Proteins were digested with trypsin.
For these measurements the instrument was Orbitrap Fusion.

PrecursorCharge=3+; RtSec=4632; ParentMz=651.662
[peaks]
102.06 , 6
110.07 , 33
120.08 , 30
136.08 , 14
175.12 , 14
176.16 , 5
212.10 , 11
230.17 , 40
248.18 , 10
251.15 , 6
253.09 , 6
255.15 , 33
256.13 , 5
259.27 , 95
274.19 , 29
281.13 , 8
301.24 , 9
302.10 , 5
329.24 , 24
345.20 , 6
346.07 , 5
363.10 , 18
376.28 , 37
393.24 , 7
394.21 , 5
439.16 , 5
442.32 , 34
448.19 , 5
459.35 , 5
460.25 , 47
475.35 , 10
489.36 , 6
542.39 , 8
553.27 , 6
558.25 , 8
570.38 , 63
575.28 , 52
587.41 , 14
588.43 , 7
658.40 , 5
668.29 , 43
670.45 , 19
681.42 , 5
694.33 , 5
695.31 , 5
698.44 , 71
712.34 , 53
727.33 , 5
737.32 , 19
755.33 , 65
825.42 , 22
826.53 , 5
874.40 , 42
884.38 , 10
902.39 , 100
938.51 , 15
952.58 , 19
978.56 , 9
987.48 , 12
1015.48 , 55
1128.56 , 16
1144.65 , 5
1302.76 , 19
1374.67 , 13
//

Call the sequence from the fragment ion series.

The precursor appears at m/z 651.662 with charge 3+; its neutral mass is 1951.964 Da.

Reading from the C-terminal end, the y series starts at water plus a proton (19.018):
y1 175.12: +156.10 = R
y2 274.19: +99.07 = V
y 460.25: +186.06 = a mass that would fit W, or A + D, or E + G
y 575.28: +115.03 = maybe D
y 712.34: +137.06 = H
y 825.42: +113.08 = L/I
y 938.51: +113.09 = L/I
Delta (MH+ - last y): 1014.46 = an unresolved gap

b ions read from the N-terminal end; the starting point is a proton (1.007):
b1 393.24: +392.23 = Y with the terminal +229.16
b2 553.27: +160.03 = C(+57.02)
b3 668.29: +115.02 = D
b4 755.33: +87.04 = S
b5 902.39: +147.06 = F
b6 1015.48: +113.09 = L/I
b7 1128.56: +113.08 = L/I

Combined: [+229.1629]-YC[+57.0215]DSFLLLH[gap 115.03][gap 186.06]VR. These steps give only the mass of each gap. Leu and Ile weigh the same, so both are written L.

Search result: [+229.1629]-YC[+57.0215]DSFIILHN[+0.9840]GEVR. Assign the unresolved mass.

115.03: N[+0.9840], 115.027 by calculation
186.06: GE, 186.064 by calculation
Total: 1951.966 Da calculated, 1951.964 Da from the precursor.

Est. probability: 99%
Assignments: 102.06: immonium E, 110.07: immonium H, 120.08: immonium F, 136.08: immonium Y, 175.12: y1, 230.17: intact tag, 251.15: LH internal, 253.09: HN[+0.9840] internal, 274.19: y2, 302.10: N[+0.9840]GE internal, 363.10: C[+57.0215]DS internal, 393.24: b1, 439.16: HN[+0.9840]GE internal, 460.25: y4, 553.27: b2, 558.25: y5-17, 575.28: y5, 668.29: b3, 694.33: y6-18, 695.31: y6-17, 712.34: y6, 727.33: a4, 737.32: b4-18, 755.33: b4, 825.42: y7, 874.40: a5, 884.38: b5-18, 902.39: b5, 938.51: y8, 987.48: a6, 1015.48: b6, 1128.56: b7